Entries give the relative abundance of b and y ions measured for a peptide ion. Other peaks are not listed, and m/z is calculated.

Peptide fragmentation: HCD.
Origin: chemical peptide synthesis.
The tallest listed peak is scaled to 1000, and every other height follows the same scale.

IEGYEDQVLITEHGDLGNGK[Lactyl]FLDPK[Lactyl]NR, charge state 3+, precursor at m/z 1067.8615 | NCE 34
175.119 [71] [y1]
243.134 [144] [b2]
289.162 [22] [y2]
293.669 [9] [y4++]
300.155 [112] [b3]
463.219 [15] [b4]
489.278 [6] [y3]
586.331 [1000] [y4]
701.358 [59] [y5]
814.442 [58] [y6]
906.455 [32] [y15++]
934.415 [11] [b8]
961.510 [87] [y7]
1047.499 [11] [b9]
1078.043 [10] [y18++]
1134.585 [18] [y19++]
1161.626 [15] [y8]
1218.648 [44] [y9]
1305.661 [9] [y22++]
1332.691 [20] [y10]
1389.712 [60] [y11]
1502.796 [29] [y12]
1527.733 [10] [b13]
1617.823 [11] [y13]
1674.845 [36] [y14]
1811.903 [15] [y15]
1812.865 [24] [b16]

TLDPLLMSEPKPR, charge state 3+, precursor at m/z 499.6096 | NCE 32
175.119 [851] [y1]
215.139 [757] [b2]
249.163 [1000] [y4++]
272.172 [604] [y2]
330.166 [464] [b3]
357.201 [51] [y6++]
400.267 [19] [y3]
422.721 [141] [y7++]
479.263 [254] [y8++]
497.319 [484] [y4]
535.805 [42] [y9++]
584.331 [213] [y10++]
626.362 [173] [y5]
641.845 [436] [y11++]
713.394 [603] [y6]
844.435 [737] [y7]
871.459 [37] [b8]
957.519 [479] [y8]
1070.603 [175] [y9]

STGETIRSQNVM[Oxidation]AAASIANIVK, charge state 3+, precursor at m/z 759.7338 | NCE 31
147.113 [202] [y1]
189.087 [17] [b2]
246.181 [183] [y2]
359.265 [55] [y3]
473.308 [206] [y4]
544.345 [288] [y5]
602.342 [7] [y12++]
657.429 [104] [y6]
744.461 [493] [y7]
767.370 [19] [b15++]
815.499 [508] [y8]
832.416 [33] [b8]
867.428 [51] [b17++]
886.536 [827] [y9]
957.573 [1000] [y10]
960.474 [5] [b9]

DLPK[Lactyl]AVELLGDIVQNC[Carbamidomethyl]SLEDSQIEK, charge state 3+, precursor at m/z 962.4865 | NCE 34
147.113 [264] [y1]
229.118 [300] [b2]
259.153 [59] [y4++]
276.155 [426] [y2]
326.171 [46] [b3]
389.239 [382] [y3]
469.763 [35] [b8++]
481.245 [23] [y8++]
517.298 [180] [y4]
526.287 [205] [b4]
554.816 [54] [b10++]
597.324 [1000] [b5]
604.330 [677] [y5]
696.393 [301] [b6]
719.357 [670] [y6]
825.435 [411] [b7]
839.457 [22] [b15++]
848.400 [754] [y7]
938.519 [615] [b8]
961.484 [490] [y8]
1048.516 [880] [y9]
1051.603 [354] [b9]
1108.625 [307] [b10]
1223.652 [169] [b11]
1336.736 [66] [b12]
1834.849 [22] [y16]

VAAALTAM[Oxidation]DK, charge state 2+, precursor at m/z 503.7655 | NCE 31
147.113 [862] [y1]
171.113 [1000] [b2]
242.150 [479] [b3]
262.140 [155] [y2]
291.134 [7] [y5++]
313.187 [80] [b4]
347.676 [13] [y6++]
383.194 [18] [y7++]
409.175 [64] [y3]
454.231 [29] [y9++]
480.212 [136] [y4]
581.260 [466] [y5]
694.344 [352] [y6]
745.391 [16] [b8]
765.381 [349] [y7]
836.418 [470] [y8]
860.418 [13] [b9]
907.455 [281] [y9]

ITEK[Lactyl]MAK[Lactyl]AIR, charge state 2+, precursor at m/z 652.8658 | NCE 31
175.119 [389] [y1]
215.139 [244] [b2]
288.203 [169] [y2]
381.221 [112] [y6++]
481.279 [169] [y7++]
509.268 [3] [b8++]
544.298 [124] [b4]
545.800 [53] [y8++]
559.356 [297] [y4]
596.324 [37] [y9++]
630.393 [663] [y5]
675.338 [110] [b5]
761.434 [1000] [y6]
946.491 [122] [b7]
961.550 [519] [y7]
1090.593 [420] [y8]
1191.640 [308] [y9]

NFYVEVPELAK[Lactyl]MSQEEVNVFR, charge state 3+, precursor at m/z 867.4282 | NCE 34
175.119 [1000] [y1]
262.119 [285] [b2]
322.187 [131] [y2]
425.182 [307] [b3]
535.299 [271] [y4]
747.371 [207] [b12++]
763.410 [215] [y6]
892.452 [311] [y7]
1020.511 [133] [y8]
1090.514 [154] [b18++]
1107.543 [634] [y9]
1238.583 [484] [y10]
1438.699 [237] [y11]
1509.737 [260] [y12]

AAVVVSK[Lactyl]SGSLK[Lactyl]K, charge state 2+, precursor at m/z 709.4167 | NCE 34
143.081 [169] [b2]
147.113 [168] [y1]
242.150 [1000] [b3]
341.218 [557] [b4]
347.229 [312] [y2]
440.287 [63] [b5]
446.261 [26] [y7++]
460.313 [103] [y3]
489.777 [26] [y8++]
547.345 [85] [y4]
604.366 [205] [y5]
691.398 [450] [y6]
891.515 [250] [y7]
978.547 [990] [y8]
1077.615 [798] [y9]
1176.683 [339] [y10]
1275.752 [30] [y11]